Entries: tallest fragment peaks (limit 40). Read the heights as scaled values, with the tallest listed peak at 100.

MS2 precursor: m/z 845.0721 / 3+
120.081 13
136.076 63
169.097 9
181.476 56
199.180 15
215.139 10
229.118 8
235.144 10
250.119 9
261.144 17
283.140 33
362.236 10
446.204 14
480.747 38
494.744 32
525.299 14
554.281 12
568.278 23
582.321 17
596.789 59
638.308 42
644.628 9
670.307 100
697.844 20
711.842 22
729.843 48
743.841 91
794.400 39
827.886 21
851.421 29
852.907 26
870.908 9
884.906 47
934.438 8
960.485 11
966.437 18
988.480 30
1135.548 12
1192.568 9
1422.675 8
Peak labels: y2 at 261.144 | b1 at 362.236 | b2 at 525.299 | b3 at 582.321 | b5 at 794.400 | b6 at 851.421 | b7 at 988.480 | b7++ at 494.744 | b8 at 1135.548 | b8++ at 568.278 | b9 at 1192.568 | b9++ at 596.789 | b10++ at 670.307 | b11++ at 743.841 | b13++ at 827.886 | b14++ at 884.906 | b15++ at 966.437 | b11-CH4SO at 1422.675 | a7 at 960.485 | internal-PA at 169.097 | internal-VE at 229.118 | internal-PAN at 283.140 | internal-PANY at 446.204 | F immonium at 120.081 | Y immonium at 136.076
Top hit: [TMTpro]-GYGPDGHFGM[Oxidation]FPANYVELIE
Reliability: confident, 99%
Theoretical neutral mass: 2532.1956 Da
Share of listed intensity explained: 69%
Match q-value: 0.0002
Precursor neutral mass: 2532.194 Da

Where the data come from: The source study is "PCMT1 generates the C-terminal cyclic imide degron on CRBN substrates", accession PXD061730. Species in the dataset: Homo sapiens and Mus musculus. Conditions of this sample: run type: fraction series; material: hippocampus; tmt channels: wild type and Crbn knockout mice (4 each); fraction: 10. Digested with trypsin. Instrument: Orbitrap Eclipse, HCD.